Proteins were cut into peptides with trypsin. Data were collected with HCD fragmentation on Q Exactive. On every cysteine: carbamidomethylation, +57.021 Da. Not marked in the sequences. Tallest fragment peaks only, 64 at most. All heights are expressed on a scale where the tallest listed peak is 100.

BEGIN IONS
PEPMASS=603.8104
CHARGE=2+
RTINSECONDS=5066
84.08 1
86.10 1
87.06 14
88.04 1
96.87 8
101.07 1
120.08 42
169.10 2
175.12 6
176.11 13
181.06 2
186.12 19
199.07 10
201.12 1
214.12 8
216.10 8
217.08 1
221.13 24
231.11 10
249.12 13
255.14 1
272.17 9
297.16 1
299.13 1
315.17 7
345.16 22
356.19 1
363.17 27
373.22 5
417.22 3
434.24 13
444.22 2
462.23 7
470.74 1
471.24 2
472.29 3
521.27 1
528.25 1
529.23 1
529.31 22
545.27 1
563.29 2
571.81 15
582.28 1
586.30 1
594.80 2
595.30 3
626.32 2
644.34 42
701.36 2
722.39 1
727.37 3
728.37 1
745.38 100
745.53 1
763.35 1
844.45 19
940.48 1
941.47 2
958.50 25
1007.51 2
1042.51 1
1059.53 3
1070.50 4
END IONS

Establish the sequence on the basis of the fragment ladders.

Given a precursor m/z of 603.8104 and a charge of 2+, the neutral mass equals 1205.606 Da.

From the C-terminus, the y series, with water plus one proton (19.018) as its origin:
y1 175.12: +156.10 = R
y2 272.17: +97.05 = P
y4 472.29: +200.12 = a gap consistent with L/I + S, or T + V
y5 529.31: +57.02 = G
y6 644.34: +115.03 = tentatively D
y7 745.38: +101.04 = T
y8 844.45: +99.07 = V
y9 958.50: +114.05 = N
y10 1059.53: +101.03 = T
From the last y ion to the whole peptide (MH+): 147.08 = F

The b series goes from the N-terminus, and its starting value is a proton (1.007):
b2 249.12: +248.11 = a gap consistent with F + T
b3 363.17: +114.05 = N
b4 462.23: +99.06 = V
b5 563.29: +101.06 = T

From these steps alone: FTNVT(115.03 Da)G(200.12 Da)PR.

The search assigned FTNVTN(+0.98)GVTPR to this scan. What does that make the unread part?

115.03 = N(+0.98) (calculated 115.027)
200.12 = VT (calculated 200.116)
Whole peptide: calculated 1205.604 Da, measured 1205.606.

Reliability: 99%
Fragment ions:
mz,ion
87.06,N immonium
120.08,F immonium
175.12,y1
186.12,internal NV-CO
199.07,internal TN(+0.98)-H2O
201.12,internal VT
214.12,internal NV
216.10,internal TN
217.08,internal TN(+0.98)
221.13,a2
231.11,b2-H2O
249.12,b2
255.14,y2-NH3
272.17,y2
297.16,internal TNV-H2O
315.17,internal TNV
345.16,b3-H2O
356.19,y3-NH3
363.17,b3
434.24,a4
444.22,b4-H2O
462.23,b4
470.74,y9-H2O^2+
471.24,y9-NH3^2+
472.29,y4
521.27,y10-H2O^2+
529.31,y5
545.27,b5-H2O
563.29,b5
594.80,precursor-H2O^2+
595.30,precursor-NH3^2+
626.32,y6-H2O
644.34,y6
727.37,y7-H2O
728.37,y7-NH3
745.38,y7
844.45,y8
940.48,y9-H2O
941.47,y9-NH3
958.50,y9
1042.51,y10-NH3
1059.53,y10